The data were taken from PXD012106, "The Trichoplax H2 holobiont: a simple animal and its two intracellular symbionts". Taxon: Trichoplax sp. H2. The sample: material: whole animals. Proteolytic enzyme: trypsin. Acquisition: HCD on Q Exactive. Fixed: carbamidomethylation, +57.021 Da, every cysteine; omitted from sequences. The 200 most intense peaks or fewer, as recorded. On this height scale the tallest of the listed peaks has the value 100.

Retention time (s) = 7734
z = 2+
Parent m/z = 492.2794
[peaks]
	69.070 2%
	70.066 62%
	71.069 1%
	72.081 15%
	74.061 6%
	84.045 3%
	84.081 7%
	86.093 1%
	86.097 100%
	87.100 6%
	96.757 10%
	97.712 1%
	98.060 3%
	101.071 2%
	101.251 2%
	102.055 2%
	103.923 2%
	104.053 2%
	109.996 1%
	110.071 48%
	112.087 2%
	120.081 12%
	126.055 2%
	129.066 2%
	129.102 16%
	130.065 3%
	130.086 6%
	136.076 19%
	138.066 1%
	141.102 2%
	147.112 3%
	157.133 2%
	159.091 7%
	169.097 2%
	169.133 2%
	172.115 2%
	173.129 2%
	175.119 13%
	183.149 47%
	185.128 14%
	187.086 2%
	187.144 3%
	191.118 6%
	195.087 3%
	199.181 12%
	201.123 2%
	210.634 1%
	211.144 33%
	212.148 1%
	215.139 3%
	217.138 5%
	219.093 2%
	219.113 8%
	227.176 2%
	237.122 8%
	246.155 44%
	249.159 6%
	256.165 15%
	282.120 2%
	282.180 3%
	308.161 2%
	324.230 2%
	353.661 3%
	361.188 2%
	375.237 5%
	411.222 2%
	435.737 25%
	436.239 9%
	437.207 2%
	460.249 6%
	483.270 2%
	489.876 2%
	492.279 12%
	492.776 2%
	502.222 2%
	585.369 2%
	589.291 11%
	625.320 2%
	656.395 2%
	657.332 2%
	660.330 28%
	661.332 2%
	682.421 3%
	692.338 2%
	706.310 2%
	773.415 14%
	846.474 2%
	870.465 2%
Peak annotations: 86.097 -> imm. L/I, 70.066 -> imm. P, 183.149 -> a2, 246.155 -> y2, 211.144 -> b2, 660.330 -> y6, 435.737 -> y8^2, 72.081 -> imm. V, 185.128 -> int(LA), 773.415 -> y7, 175.119 -> y1, 492.279 -> precursor^2, 589.291 -> y5, 436.239 -> y8^2 iso1, 460.249 -> y4, 87.100 -> imm. L/I iso1, 84.045 -> imm. E-18, 282.180 -> int(PLA), 661.332 -> y6 iso1, 102.055 -> imm. E, 625.320 -> int(PLAEVD), 870.465 -> y8, 411.222 -> int(PLAE), 483.270 -> precursor-18^2, 157.133 -> int(LA-28), 324.230 -> b3, 361.188 -> y3, 112.087 -> imm. R-17, 212.148 -> b2 iso1, 71.069 -> imm. P iso1
Proposed peptide: IPLAEVDAR
Reliability: 0.99
Alternatives: -
Modified residues: none
Theoretical neutral mass: 982.5447 Da
Matched intensity: 63%
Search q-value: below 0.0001
From protein: Mitochondrial-processing peptidase subunit beta (TRIADDRAFT_63547, B3RIC4)
Protein positions: 417-425
Order taken from the database: none